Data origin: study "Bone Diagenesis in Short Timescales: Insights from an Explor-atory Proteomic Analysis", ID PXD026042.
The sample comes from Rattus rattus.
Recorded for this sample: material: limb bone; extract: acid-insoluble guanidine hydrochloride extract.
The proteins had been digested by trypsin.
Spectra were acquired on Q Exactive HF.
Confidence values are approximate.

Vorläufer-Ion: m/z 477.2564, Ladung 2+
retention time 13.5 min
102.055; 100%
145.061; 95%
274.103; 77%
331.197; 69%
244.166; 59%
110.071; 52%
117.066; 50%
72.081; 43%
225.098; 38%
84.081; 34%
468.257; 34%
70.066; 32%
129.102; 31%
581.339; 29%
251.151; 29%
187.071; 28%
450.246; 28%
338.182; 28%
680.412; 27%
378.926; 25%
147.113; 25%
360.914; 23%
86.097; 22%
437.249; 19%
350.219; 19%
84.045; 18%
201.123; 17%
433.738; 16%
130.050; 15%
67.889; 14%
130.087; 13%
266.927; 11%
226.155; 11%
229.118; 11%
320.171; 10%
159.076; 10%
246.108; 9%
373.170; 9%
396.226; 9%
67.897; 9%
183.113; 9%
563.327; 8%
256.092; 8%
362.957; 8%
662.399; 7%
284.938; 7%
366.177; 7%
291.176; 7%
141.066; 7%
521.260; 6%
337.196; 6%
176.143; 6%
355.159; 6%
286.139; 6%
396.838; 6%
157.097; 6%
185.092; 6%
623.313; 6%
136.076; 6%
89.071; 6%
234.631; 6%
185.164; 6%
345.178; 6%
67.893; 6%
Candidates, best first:
  SGEVLHSPK - confident
PTMs: none
Theoretical neutral mass: 952.4978 Da
Share of listed intensity explained: 87%
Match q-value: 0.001
Protein match: Alpha-2-HS-glycoprotein (Ahsg, P24090)
Measured neutral mass: 952.498 Da
Assignments:
ion	m/z
Imm-P	70.07
Imm-V	72.08
Imm-E-H2O	84.05
Imm-K-NH3	84.08
Imm-L/I	86.10
Imm-E	102.06
Imm-H	110.07
a2	117.07
y1-H2O	129.10
y1-NH3	130.09
b2	145.06
y1	147.11
internal SP-CO	157.10
internal GE-CO	159.08
internal SP	185.09
internal GE	187.07
internal EV-CO	201.12
internal HS	225.10
y2-H2O	226.16
internal EV	229.12
y4^2	234.63
y2	244.17
a3	246.11
internal LH	251.15
b3-H2O	256.09
b3	274.10
internal GEV	286.14
y5^2	291.18
internal LHS-H2O	320.17
y3	331.20
internal LHS	338.18
a4	345.18
internal VLH	350.22
b4-H2O	355.16
b4	373.17
y7-H2O^2	396.23
y8^2	433.74
internal VLHS	437.25
y4-H2O	450.25
y4	468.26
y5-H2O	563.33
y5	581.34
b6	623.31
y6-H2O	662.40
y6	680.41